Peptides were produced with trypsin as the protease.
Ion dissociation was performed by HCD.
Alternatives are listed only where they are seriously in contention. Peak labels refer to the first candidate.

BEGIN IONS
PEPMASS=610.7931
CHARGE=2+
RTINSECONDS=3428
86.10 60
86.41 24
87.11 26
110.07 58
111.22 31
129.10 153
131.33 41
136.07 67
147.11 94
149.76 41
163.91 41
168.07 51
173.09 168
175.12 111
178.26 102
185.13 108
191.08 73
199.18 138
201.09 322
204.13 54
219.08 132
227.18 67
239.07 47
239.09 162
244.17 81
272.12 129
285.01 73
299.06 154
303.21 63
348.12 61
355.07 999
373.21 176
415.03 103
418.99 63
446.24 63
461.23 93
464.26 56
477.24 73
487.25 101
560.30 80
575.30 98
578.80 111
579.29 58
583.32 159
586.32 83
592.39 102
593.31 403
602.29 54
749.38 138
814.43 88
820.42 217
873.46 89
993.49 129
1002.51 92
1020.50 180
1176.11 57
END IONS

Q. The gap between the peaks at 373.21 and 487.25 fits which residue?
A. Observed 114.04, residue mass 114.04, matched to asparagine (N).

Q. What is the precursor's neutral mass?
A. A neutral mass of 1219.572 Da follows from (m/z − 1.00728) × 2.

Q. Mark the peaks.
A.
y1	147.11
y3	373.21
y4	487.25
y5	586.32
y6	749.38
y7	820.42
y9	1020.50
b2	201.09
b3	272.12
y1-H2O	129.10
a2	173.09
immonium Y	136.07

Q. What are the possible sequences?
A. AEAEAYVNPEK 0.99

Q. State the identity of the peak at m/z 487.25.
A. Identity of m/z 487.25: y4 - the last 4 residues (NPEK), charge 1+.

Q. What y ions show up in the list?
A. y1, y3, y4, y5, y6, y7 and y9.

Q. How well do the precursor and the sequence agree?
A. The mass error is -0.4 ppm, as the calculated m/z is 610.7933.

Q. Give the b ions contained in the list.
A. b2 and b3.